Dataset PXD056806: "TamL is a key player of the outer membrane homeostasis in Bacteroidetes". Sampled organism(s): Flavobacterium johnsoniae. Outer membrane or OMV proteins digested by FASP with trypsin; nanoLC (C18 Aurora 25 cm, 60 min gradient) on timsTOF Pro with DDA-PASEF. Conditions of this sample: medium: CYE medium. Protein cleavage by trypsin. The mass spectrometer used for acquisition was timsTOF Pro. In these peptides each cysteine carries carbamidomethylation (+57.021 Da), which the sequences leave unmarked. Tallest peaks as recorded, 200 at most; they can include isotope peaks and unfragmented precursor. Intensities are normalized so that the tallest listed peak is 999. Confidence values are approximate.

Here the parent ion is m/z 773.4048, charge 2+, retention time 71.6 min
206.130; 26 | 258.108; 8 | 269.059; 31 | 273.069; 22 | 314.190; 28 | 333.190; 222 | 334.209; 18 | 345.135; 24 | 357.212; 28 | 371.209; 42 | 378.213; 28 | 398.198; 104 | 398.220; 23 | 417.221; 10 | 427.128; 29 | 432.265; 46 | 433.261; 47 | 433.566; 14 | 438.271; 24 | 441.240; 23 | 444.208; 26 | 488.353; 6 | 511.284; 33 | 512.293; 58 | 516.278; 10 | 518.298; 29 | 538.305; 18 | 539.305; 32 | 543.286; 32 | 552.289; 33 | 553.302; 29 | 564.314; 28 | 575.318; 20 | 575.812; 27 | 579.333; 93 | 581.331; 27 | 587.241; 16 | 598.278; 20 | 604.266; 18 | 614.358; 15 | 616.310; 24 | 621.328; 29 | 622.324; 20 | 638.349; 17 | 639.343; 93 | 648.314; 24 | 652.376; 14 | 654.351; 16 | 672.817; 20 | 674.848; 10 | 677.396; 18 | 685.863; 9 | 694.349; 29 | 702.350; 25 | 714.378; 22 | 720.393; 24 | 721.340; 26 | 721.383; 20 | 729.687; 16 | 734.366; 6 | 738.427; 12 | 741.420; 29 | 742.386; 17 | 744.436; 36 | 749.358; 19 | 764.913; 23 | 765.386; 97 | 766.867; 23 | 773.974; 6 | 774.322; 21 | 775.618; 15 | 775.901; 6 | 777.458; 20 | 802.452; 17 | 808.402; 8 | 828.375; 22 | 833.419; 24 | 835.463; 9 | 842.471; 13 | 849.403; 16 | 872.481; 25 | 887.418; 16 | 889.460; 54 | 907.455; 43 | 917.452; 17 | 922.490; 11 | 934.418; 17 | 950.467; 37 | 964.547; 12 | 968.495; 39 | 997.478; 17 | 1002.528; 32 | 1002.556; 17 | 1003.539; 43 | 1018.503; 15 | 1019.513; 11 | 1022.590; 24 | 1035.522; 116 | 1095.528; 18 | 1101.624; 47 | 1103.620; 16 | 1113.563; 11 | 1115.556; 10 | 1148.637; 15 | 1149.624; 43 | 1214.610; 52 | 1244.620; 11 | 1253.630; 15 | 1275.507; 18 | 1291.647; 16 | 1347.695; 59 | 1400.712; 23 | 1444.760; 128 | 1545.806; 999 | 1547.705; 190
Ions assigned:
  333.190 y2
  432.265 y3
  579.333 y4
  694.349 y5
  808.402 y6
  907.455 y7
  1035.522 y8
  1347.695 y11
  1444.760 y12
  398.198 b4
  511.284 b5
  639.343 b6
  738.427 b7
  889.460 y7-H2O
  1018.503 y8-NH3
  714.378 y12-NH3 2+
  621.328 b6-H2O
  622.324 b6-NH3
  720.393 b7-H2O
  721.383 b7-NH3
  950.467 b9-NH3
  1545.806 p
  441.240 internal-AQLQ
  1019.513 y8-NH3 13C
What it could be:
1. TPAQLQVNDFVWK, 99%
Mods: none | Molecular formula: C72H108N18O20 | Monoisotopic mass: 1544.7987 Da | Matched intensity: 50% | Backbone bonds with an ion: 10 of 12 | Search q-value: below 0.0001 | Protein's organism: Flavobacterium johnsoniae | Precursor neutral mass: 1544.795 Da